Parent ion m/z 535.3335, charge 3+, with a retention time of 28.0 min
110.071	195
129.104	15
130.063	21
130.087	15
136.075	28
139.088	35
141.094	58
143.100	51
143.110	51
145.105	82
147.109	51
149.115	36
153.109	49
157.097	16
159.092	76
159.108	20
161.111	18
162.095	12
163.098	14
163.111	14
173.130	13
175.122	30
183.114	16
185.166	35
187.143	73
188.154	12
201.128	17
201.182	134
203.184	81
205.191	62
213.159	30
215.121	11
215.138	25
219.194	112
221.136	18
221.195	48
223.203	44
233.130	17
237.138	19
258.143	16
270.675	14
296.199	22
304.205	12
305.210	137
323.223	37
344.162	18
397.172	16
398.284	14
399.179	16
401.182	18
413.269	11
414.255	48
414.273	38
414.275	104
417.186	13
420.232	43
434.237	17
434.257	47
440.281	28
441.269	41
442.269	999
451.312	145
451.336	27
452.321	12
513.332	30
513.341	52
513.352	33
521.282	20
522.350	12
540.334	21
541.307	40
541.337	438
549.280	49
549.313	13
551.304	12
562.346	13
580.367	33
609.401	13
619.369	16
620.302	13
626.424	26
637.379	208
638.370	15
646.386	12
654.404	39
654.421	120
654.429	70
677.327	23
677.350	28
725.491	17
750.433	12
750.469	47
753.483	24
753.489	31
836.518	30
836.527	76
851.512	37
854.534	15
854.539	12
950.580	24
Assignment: [iTRAQ8plex]-HVLVTLGEK[iTRAQ8plex], 99%
Mods: an iTRAQ 8-plex tag on the N-terminus and an iTRAQ 8-plex tag on K9 | Elemental formula: C59[13C]14H126N18[15N]2O19 | Explained intensity: 55% | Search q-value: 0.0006 | Measured neutral mass: 1602.979 Da | Order not fixed by the main ion series: none
Fragment matches: imm(H) 110.071, internal-TL-CO 187.143, internal-VL 213.159, internal-TL 215.138, tag ion 305.210, a1 414.275, b1 442.269, y1 451.312, a2 513.341, b2 541.337, y2-H2O 562.346, y2 580.367, y3-H2O 619.369, a3 626.424, y3 637.379, b3 654.421, a4 725.491, y4 750.469, b4 753.489, b5-H2O 836.527, y5 851.512, b5 854.539, y6 950.580

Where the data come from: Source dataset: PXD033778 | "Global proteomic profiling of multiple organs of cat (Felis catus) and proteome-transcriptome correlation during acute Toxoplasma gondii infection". organism=Felis catus. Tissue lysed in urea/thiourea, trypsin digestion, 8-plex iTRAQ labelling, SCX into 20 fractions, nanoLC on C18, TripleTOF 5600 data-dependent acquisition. Sample conditions: time: 7 days post-infection. The protein sample was treated with trypsin for digestion. Acquisition was done on TripleTOF 5600.